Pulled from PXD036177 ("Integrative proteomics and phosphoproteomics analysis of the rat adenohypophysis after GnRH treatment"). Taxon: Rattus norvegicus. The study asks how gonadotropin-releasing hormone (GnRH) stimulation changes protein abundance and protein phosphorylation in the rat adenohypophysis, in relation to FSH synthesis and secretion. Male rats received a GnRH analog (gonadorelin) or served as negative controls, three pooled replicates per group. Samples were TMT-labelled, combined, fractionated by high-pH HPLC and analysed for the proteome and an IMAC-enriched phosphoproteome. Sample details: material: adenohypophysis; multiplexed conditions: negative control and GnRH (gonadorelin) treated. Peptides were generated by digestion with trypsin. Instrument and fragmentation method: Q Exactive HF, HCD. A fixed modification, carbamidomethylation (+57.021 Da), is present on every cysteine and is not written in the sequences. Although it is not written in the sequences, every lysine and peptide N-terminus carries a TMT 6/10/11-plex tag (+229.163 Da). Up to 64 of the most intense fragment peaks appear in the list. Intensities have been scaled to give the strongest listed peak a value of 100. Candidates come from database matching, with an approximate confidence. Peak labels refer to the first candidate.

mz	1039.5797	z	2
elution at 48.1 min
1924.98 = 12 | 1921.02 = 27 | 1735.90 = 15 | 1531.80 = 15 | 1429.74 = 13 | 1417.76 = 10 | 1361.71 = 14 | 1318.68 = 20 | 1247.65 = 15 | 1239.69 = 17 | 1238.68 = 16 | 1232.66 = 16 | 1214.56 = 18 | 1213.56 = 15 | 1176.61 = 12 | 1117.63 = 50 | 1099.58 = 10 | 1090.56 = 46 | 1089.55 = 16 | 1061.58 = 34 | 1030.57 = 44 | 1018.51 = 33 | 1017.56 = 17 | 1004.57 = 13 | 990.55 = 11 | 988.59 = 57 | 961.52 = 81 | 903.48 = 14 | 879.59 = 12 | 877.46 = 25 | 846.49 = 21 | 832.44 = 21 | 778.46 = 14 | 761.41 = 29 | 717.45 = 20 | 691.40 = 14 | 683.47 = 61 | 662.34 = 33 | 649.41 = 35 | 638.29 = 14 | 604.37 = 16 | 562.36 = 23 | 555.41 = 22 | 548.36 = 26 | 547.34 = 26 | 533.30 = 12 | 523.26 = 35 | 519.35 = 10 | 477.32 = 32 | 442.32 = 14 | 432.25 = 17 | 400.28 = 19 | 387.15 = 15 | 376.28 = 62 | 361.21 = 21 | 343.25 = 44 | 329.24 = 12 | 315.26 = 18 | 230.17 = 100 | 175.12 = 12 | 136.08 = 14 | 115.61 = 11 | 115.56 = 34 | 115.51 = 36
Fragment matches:
* 230.17 = whole tag
* 961.52 = b7
* 376.28 = y1
* 988.59 = y7
* 1117.63 = y8
* 1090.56 = b8
* 1030.57 = precursor-H2O++
* 343.25 = b1
* 649.41 = y4
* 477.32 = y2
* 547.34 = b3
* 548.36 = y3
* 846.49 = b6
* 717.45 = b5
* 400.28 = b2
* 315.26 = a1
* 604.37 = b4
* 1232.66 = y9
* 1735.90 = y14
* 1531.80 = y12
* 1361.71 = y10
* 778.46 = y5
* 1429.74 = b11
* 519.35 = a3
Possible identities:
  LGFGLEDEPLETATK, 99%
Modifications: only the fixed ones | Elemental formula: C88[13C]8H154N18[15N]2O30 | Calculated mass: 2077.1349 Da | Error: +4.8 ppm | Protein: Erlin-2 (Erlin2, B5DEH2) | Precursor neutral mass: 2077.145 Da